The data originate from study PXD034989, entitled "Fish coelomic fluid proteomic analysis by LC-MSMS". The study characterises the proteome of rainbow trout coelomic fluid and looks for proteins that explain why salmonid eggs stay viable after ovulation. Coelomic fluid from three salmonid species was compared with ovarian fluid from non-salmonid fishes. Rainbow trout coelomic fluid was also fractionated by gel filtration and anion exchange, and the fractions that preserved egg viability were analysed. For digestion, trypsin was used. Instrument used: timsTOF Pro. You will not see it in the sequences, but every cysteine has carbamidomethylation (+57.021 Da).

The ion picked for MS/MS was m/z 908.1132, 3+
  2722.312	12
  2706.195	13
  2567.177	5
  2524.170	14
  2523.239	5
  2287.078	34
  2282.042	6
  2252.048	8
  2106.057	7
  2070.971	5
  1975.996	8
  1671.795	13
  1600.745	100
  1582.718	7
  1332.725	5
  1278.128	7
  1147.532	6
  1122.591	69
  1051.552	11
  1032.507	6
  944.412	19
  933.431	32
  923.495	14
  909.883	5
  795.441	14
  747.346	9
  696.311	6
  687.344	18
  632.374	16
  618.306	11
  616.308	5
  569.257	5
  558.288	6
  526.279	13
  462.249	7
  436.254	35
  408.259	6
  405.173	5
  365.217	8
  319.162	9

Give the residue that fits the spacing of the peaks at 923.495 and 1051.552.
For a gap of 128.057, the match is glutamine (Q), with residue mass 128.059.

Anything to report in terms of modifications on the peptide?
No modifications to list.

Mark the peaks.
319.162 is y3, 365.217 is internal PPGI, 408.259 is a5, 436.254 is b5, 569.257 is internal PLQDD, 616.308 is internal PVYQQ, 618.306 is y6, 632.374 is b7, 687.344 is internal PVYQQA, 747.346 is y7, 795.441 is b8, 923.495 is b9, 933.431 is y8, 1032.507 is y9, 1051.552 is b10, 1122.591 is b11, 1147.532 is y10, 1332.725 is b13, 1582.718 is y14-H2O, 1600.745 is y14, 1671.795 is y15, 1975.996 is b18, 2287.078 is y20

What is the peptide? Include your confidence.
APPGIPVYQQAPLQDDVWEALDGDK
Posterior probability: 98%
Also possible: none

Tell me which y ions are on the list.
y3, y6, y7, y8, y9, y10, y14, y15 and y20.

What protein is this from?
Selenoprotein P2 (A0ACD6B769, Oncorhynchus mykiss), residues 115 to 139; it is shared, with other genes numbering 4.